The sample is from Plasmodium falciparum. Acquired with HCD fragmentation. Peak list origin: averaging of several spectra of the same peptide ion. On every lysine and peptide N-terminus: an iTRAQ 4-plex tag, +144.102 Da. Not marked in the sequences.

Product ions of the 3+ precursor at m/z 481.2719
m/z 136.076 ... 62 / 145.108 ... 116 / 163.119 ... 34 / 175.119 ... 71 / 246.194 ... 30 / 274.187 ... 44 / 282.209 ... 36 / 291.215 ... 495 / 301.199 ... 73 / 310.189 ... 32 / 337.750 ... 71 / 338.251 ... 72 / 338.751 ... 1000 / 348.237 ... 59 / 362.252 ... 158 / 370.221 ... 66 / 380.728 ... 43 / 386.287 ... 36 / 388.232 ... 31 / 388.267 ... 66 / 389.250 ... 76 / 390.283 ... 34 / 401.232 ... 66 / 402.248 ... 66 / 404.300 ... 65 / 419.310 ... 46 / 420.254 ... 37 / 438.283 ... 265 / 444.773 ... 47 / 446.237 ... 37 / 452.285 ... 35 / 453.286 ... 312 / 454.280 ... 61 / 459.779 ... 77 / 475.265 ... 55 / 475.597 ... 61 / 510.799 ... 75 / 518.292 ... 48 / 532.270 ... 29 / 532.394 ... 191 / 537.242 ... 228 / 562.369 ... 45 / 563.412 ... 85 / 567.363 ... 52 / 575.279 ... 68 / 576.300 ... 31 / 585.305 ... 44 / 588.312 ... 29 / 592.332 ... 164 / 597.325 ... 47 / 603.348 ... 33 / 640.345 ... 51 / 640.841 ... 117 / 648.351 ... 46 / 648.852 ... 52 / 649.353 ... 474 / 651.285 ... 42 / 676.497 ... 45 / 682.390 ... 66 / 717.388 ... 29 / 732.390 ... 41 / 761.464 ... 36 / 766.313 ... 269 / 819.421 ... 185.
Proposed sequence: NYDNDLKK (confident)
Modified residues: only the fixed ones | Formula: C55[13C]9H104N15[15N]3O19 | Calculated mass: 1440.7938 Da | Bond coverage: 7 of 7 | Residues the ladder does not order: none
Annotation: y3²⁺ (338.751), y1 (291.215), y5²⁺ (453.286), b5 (766.313), b3 (537.242), y7²⁺ (592.332), tag ion (145.108), y2 (563.412), y6²⁺ (510.799), Y immonium (136.076), precursor-NH3³⁺ (475.597), precursor-H2O³⁺ (475.265), y5-NH3²⁺ (444.773), y3 (676.497), y1-NH3 (274.187), b4 (651.285), y2²⁺ (282.209), internal LK (386.287), b7²⁺ (576.300)